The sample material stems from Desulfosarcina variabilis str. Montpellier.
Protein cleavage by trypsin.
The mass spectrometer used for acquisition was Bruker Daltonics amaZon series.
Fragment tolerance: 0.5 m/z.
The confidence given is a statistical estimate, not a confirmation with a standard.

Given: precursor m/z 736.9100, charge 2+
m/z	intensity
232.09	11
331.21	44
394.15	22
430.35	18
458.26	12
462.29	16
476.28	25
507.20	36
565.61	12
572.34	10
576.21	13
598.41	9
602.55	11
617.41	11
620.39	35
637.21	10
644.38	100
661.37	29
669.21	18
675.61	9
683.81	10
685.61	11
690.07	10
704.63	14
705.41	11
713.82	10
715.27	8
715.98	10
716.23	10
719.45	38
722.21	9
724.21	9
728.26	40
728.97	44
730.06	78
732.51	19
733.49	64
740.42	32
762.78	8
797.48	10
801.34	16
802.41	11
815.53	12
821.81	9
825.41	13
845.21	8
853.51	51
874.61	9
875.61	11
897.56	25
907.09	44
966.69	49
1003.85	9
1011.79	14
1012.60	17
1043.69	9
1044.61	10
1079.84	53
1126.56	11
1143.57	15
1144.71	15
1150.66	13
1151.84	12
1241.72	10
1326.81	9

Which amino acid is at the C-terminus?
Lysine [K].

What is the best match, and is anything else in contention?
GQHALIIYDDLSK
How sure: 0.99

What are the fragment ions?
{"y11^2+": 644.38, "b7": 733.49, "y9": 1079.84, "y7": 853.51, "y8": 966.69, "precursor-18^2+": 728.26, "b5": 507.20, "b6": 620.39, "y6": 740.42, "b4": 394.15, "y4": 462.29, "y10": 1150.66, "b10": 1126.56, "b12": 1326.81}

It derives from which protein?
ATP synthase subunit alpha (atpA, A0A5K7ZZS8, Desulfosarcina ovata), residues 253 to 265 (other genes whose proteins hold it: 1).

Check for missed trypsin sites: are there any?
Count: 0.

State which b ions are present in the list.
b4, b5, b6, b7, b10 and b12.